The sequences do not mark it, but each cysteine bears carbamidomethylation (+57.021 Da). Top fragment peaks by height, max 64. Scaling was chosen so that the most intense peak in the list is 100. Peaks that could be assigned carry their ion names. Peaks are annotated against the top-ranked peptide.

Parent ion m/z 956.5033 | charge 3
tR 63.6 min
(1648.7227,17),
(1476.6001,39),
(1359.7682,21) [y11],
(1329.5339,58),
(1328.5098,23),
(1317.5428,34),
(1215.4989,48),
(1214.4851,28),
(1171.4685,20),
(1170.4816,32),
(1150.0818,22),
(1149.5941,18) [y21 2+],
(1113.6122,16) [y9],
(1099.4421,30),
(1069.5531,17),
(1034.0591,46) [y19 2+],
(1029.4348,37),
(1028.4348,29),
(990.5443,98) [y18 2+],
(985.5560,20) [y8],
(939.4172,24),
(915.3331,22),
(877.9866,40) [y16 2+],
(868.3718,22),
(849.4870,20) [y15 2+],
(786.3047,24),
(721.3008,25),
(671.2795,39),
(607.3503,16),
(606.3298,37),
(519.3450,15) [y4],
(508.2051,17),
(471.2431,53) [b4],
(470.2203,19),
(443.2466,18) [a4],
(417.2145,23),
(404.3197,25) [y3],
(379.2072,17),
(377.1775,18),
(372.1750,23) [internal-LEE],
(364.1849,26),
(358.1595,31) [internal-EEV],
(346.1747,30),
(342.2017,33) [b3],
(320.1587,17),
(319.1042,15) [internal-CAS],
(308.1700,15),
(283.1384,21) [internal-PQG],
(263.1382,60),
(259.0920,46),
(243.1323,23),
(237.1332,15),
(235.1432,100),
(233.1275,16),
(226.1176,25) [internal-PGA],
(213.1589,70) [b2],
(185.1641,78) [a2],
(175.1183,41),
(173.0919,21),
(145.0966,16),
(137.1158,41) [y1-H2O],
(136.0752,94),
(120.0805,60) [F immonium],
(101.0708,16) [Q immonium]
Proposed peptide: VLEEVCASPQGPGALFVQSHLEDLK(+8.01)K(+8.01)
Confidence: 0.99
PTMs: a heavy SILAC label on K25 and a heavy SILAC label on K26
Elemental formula: C114[13C]12H203N29[15N]4O40S
Monoisotopic mass: 2866.4870 Da
Precursor mass error: +0.4 ppm
Share of listed intensity explained: 39%
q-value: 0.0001
From protein: RRP12-like protein (RRP12, Q5JTH9)
Protein's organism: Homo sapiens
Measured neutral mass: 2866.488 Da
Stretches of unproven order: V1-L2, C6-A7, P9-Q10, P12-L15, F16-V17, S19-E22, L24-K26

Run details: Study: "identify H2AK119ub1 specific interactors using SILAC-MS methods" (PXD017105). Taxonomy: Homo sapiens. Conditions of this sample: strain: HEK293T; material: nuclear extract pull-down; extract: mononucleosome pull-down, in-gel digest; bait: H2AK119ub1 mononucleosome and unmodified H2A mononucleosome mixed. Protease used: trypsin. The spectra come from Q Exactive, and fragmentation was by HCD.